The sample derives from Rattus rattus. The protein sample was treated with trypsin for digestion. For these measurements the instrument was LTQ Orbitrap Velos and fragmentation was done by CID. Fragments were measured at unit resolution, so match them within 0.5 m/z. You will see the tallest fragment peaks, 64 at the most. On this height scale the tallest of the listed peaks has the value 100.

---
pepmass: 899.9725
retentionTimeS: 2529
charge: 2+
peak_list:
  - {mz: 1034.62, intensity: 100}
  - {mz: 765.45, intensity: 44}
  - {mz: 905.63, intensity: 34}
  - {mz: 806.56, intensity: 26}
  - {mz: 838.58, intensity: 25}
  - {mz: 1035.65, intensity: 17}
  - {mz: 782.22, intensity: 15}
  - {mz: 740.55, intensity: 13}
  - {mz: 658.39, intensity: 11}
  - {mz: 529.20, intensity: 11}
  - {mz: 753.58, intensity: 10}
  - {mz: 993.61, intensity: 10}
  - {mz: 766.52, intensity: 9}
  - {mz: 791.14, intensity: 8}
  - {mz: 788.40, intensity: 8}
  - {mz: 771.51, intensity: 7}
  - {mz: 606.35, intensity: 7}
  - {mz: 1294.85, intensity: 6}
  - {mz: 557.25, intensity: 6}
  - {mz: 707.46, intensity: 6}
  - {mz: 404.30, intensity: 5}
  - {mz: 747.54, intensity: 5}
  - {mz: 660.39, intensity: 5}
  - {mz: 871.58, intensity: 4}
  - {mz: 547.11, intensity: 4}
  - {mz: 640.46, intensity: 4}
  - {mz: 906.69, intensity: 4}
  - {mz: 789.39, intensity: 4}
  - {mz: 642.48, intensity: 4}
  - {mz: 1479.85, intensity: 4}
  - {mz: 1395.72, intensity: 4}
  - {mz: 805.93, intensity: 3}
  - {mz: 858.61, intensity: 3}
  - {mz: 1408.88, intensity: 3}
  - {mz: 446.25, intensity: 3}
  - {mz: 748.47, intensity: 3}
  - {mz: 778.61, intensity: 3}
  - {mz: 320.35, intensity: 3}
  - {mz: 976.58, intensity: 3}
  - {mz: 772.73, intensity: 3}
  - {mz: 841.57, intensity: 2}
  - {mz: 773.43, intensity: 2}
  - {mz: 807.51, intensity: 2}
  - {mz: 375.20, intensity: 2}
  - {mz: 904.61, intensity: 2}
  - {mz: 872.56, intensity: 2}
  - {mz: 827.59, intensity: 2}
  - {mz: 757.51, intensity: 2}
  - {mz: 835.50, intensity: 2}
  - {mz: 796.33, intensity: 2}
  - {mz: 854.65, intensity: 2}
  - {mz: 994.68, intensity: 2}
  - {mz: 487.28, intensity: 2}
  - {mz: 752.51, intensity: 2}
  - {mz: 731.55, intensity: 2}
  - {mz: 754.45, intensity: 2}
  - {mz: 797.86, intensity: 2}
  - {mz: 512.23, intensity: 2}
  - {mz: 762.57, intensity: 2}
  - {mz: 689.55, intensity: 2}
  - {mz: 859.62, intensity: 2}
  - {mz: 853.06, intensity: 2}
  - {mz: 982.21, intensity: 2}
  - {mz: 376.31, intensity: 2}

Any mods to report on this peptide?
Yes. Present: an iTRAQ 8-plex tag on the N-terminus.

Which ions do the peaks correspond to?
{"320.35": "y3", "404.30": "b1", "487.28": "y5-18", "606.35": "b3", "707.46": "b4", "747.54": "y7-18", "765.45": "y7", "766.52": "y7 iso1", "778.61": "a5", "788.40": "b5-18", "789.39": "b5-18 iso1", "806.56": "b5", "807.51": "b5 iso1", "905.63": "b6", "906.69": "b6 iso1", "976.58": "y9-17", "993.61": "y9", "994.68": "y9 iso1", "1034.62": "b7", "1035.65": "b7 iso1", "1294.85": "b9", "1395.72": "y13", "1408.88": "b10", "1479.85": "b11"}

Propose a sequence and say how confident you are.
(itraq8)-VSDTVVEPYNATLS
Assignment confidence: 99%

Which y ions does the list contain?
y3, y7, y9 and y13.

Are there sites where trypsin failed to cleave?
None.

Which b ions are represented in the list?
b1, b3, b4, b5, b6, b7, b9, b10 and b11.

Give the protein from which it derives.
Tubulin beta-3 chain (Tubb3, Q4QRB4, Rattus norvegicus), residues 175 to 188; number of other genes with the same peptide: 7.